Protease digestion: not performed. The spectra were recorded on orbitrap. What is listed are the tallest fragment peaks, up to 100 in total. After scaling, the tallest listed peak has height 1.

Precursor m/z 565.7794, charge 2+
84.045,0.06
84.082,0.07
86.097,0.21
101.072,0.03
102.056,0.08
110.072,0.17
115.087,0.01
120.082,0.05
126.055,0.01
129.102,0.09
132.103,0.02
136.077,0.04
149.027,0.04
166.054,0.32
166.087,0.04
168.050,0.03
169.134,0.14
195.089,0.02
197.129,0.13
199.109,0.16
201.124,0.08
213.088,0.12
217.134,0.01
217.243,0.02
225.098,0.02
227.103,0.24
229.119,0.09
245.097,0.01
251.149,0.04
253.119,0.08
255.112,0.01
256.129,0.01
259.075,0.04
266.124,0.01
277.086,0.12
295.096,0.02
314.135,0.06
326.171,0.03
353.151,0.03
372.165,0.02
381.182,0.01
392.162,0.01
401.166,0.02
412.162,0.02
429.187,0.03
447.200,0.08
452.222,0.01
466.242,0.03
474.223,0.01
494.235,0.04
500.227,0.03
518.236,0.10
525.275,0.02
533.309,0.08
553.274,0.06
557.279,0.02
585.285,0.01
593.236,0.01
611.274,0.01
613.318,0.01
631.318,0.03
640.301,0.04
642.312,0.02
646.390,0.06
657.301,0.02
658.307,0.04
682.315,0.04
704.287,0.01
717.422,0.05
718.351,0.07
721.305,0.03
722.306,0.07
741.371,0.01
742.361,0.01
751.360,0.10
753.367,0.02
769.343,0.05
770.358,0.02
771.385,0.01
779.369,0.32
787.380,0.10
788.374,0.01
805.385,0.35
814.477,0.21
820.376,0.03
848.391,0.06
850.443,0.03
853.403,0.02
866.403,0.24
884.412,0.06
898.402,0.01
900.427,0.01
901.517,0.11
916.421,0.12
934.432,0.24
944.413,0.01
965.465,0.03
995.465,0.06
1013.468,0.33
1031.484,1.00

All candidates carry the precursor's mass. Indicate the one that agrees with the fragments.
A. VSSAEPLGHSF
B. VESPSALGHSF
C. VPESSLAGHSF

C

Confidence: 99%
Annotated peaks: Imm-E-H2O (84.045) | Imm-L/I (86.097) | Imm-E (102.056) | Imm-H (110.072) | Imm-F (120.082) | y1+ (166.087) | a2+ (169.134) | internal GH (195.089) | b2+ (197.129) | internal PE-CO (199.109) | internal SL (201.124) | internal HS (225.098) | internal PE (227.103) | y2+ (253.119) | internal AGH (266.124) | internal PES (314.135) | b3+ (326.171) | y3-H2O+ (372.165) | internal PESS (401.166) | y4-H2O+ (429.187) | y4+ (447.200) | b5+ (500.227) | y5+ (518.236) | internal PESSLA (585.285) | b6+ (613.318) | y6+ (631.318) | y7+ (718.351) | b8+ (741.371) | y8-H2O+ (787.380) | y8+ (805.385) | y9-H2O+ (916.421) | y9+ (934.432) | b10+ (965.465) | y10-H2O+ (1013.468) | y10+ (1031.484)